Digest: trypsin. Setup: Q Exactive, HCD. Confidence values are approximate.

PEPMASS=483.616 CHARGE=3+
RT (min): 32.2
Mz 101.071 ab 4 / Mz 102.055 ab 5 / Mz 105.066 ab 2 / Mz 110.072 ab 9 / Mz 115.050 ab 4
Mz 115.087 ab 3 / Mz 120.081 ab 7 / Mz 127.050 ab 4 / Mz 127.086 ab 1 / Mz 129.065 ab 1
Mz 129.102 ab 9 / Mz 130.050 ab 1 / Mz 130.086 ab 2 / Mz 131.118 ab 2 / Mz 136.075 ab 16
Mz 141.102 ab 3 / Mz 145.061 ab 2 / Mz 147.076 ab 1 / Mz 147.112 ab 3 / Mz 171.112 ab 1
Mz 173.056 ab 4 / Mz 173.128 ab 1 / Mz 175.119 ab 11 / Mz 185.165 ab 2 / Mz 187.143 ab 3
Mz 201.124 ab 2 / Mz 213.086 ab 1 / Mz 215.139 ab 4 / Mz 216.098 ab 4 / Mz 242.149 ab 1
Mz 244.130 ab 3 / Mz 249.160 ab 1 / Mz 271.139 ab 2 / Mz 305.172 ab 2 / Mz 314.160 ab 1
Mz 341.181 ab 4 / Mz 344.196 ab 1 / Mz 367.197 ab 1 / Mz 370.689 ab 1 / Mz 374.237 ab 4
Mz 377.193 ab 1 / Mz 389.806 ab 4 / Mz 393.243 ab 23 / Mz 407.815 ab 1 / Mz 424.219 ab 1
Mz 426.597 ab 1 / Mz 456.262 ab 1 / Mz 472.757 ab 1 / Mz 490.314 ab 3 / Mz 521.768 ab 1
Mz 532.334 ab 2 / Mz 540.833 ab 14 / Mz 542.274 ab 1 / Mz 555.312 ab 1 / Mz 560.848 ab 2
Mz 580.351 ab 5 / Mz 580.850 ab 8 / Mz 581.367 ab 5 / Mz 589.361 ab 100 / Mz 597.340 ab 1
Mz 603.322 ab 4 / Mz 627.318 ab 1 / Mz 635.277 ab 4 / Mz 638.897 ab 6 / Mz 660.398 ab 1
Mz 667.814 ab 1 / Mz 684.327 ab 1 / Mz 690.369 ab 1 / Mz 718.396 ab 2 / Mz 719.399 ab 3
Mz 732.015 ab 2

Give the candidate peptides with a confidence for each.
GDVPTK[GG]RPPVLR, probability 99%

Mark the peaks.
589.361 -> y_9^2+, 393.243 -> y_9^3+, 540.833 -> y_8^2+, 175.119 -> y_1, 580.850 -> y_9-NH3^2+, 638.897 -> y_10^2+, 580.351 -> y_9-H2O^2+, 581.367 -> y_5, 173.056 -> b_2, 244.130 -> a_3, 490.314 -> y_7^2+, 145.061 -> a_2